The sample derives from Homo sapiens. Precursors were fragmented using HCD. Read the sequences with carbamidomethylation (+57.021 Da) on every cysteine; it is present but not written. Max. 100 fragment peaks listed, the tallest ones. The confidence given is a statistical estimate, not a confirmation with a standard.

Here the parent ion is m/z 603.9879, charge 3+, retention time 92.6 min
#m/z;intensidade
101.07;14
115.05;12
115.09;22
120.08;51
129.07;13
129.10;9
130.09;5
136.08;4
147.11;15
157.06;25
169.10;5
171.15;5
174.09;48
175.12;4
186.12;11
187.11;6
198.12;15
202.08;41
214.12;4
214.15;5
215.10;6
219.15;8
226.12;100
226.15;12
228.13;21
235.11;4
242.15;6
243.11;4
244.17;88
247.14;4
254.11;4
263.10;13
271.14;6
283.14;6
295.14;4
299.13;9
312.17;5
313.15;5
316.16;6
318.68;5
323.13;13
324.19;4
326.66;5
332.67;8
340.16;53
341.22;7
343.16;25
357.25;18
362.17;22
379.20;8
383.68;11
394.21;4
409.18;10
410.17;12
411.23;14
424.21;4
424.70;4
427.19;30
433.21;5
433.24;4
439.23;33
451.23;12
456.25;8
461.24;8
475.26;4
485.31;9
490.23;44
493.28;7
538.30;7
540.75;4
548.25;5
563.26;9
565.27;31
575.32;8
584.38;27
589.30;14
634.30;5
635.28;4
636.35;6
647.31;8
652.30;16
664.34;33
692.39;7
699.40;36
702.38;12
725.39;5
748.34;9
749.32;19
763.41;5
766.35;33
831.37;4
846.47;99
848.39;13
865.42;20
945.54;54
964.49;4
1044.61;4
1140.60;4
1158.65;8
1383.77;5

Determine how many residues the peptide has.
Length: 16 residues.

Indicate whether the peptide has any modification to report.
Modifications to report: none.

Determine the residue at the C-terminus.
Lysine, symbol K.

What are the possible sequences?
NSPQPQNVVFDVQIPK
Reliability: 0.99

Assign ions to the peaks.
imm(Q) at 101.07 | imm(F) at 120.08 | y1-H2O at 129.10 | y1-NH3 at 130.09 | y1 at 147.11 | a2 at 174.09 | internal-NV-CO at 186.12 | internal-DV-CO at 187.11 | internal-PQ-CO at 198.12 | b2 at 202.08 | internal-NV at 214.12 | internal-QI-CO at 214.15 | internal-DV at 215.10 | internal-VF-CO at 219.15 | internal-PQ at 226.12 | y2-H2O at 226.15 | internal-VQ at 228.13 | internal-FD-CO at 235.11 | internal-QI at 242.15 | internal-QN at 243.11 | y2 at 244.17 | internal-VF at 247.14 | internal-FD at 263.10 | a3 at 271.14 | internal-SPQ-H2O at 295.14 | b3 at 299.13 | internal-SPQ at 313.15 | internal-PQN at 340.16 | internal-VQI at 341.22 | internal-DVQ at 343.16 | y3 at 357.25 | internal-VFD at 362.17 | b4-H2O at 409.18 | b4-NH3 at 410.17 | b4 at 427.19 | internal-PQNV at 439.23 | internal-PQPQ at 451.23 | internal-DVQI at 456.25 | internal-VVFD at 461.24 | y4 at 485.31 | internal-FDVQ at 490.23 | internal-PQNVV at 538.30 | internal-PQPQN at 565.27 | y5 at 584.38 | b6-H2O at 634.30 | b6-NH3 at 635.28 | b6 at 652.30 | internal-PQPQNV at 664.34 | y12^2 at 692.39 | y6 at 699.40 | b7-H2O at 748.34 | b7-NH3 at 749.32 | b7 at 766.35 | y7 at 846.47 | b8-NH3 at 848.39 | b8 at 865.42 | y8 at 945.54 | b9 at 964.49 | y9 at 1044.61 | y10 at 1158.65 | y12 at 1383.77

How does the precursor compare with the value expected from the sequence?
Referenced to the computed m/z of 603.9880, the error is -0.1 ppm.

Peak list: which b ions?
b2, b3, b4, b6, b7, b8 and b9.

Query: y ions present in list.
y1, y2, y3, y4, y5, y6, y7, y8, y9, y10 and y12.

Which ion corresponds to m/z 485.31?
The peak at m/z 485.31 comes from y4, that is, the last 4 residues (QIPK), charge 1+.